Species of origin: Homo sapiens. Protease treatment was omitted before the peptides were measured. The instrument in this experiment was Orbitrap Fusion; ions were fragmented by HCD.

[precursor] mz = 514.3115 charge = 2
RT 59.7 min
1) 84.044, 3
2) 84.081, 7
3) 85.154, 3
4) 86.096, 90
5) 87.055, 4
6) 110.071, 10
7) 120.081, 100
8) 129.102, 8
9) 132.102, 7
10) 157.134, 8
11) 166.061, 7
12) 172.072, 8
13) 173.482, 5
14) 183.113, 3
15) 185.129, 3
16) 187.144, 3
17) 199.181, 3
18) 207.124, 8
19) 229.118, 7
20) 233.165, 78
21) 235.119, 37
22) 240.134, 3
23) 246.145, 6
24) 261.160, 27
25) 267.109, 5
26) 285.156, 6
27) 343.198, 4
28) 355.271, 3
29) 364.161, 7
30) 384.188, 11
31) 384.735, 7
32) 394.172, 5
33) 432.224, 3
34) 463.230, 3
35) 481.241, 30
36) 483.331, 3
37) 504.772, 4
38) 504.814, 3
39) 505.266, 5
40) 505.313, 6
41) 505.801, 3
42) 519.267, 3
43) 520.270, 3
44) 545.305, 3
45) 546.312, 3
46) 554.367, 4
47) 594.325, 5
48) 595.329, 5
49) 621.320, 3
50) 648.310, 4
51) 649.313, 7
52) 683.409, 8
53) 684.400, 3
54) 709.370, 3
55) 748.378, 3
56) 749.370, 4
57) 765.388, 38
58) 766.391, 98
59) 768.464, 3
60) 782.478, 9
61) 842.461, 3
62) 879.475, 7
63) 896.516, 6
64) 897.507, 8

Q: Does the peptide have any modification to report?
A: No modification to report.

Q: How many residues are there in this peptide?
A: Number of residues: 9.

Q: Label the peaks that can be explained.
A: 132.102 -> y1 +L, 246.145 -> y2 +N, 355.271 -> b3 +KIL, 483.331 -> b4 +Q, 554.367 -> b5 +A, 683.409 -> b6 +E, 782.478 -> b7 +V, 896.516 -> b8 +N, 229.118 -> y2-NH3, 233.165 -> b4-H2O++, 505.801 -> prec-NH3++, 84.044 -> imm(E-H2O), 84.081 -> imm(K-NH3), 86.096 -> imm(L/I), 87.055 -> imm(N)

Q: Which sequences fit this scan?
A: KILQAEVNL
Estimated confidence: secure, 98%
Alternatives: -
Further peaks fit a co-eluting peptide: FIGNLPHEV (2+, m/z 513.27): 261.160 -> b2, 384.188 -> y3, 432.224 -> b4, 481.241 -> y4, 545.305 -> b5, 594.325 -> y5, 765.388 -> y7